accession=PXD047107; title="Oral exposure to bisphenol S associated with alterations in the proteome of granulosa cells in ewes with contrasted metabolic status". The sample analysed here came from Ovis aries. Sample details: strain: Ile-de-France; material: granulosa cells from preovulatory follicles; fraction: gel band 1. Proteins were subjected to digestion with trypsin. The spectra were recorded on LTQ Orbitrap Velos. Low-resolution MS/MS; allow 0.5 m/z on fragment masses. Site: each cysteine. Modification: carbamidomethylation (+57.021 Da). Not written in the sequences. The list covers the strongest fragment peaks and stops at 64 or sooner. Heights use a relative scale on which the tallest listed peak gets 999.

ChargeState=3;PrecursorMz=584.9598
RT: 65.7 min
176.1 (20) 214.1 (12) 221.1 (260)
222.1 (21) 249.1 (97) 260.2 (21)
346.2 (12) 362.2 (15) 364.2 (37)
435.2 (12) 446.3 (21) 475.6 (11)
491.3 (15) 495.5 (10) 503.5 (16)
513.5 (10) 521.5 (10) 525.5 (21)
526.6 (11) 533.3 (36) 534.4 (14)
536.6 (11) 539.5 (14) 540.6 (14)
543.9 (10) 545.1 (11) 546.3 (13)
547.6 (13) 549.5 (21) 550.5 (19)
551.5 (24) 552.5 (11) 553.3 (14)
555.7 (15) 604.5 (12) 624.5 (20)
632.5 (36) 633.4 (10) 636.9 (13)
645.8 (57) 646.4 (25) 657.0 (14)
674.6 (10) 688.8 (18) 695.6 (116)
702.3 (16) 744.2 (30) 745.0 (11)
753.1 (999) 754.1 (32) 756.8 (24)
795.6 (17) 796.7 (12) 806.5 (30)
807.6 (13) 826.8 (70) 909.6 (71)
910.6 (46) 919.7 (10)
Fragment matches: 806.5 [y7], 645.8 [y11(2+)], 695.6 [y12(2+)], 753.1 [y13(2+)], 826.8 [y14(2+)], 551.5 [y14(3+)], 249.1 [b2], 364.2 [b3], 221.1 [a2], 807.6 [y7 13C]
First choice: TFDVNQEISDLESKK (prob. 99%)
Backbone bonds with an ion: 5 of 14
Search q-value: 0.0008
Order taken from the database: N5-I8, S9-K15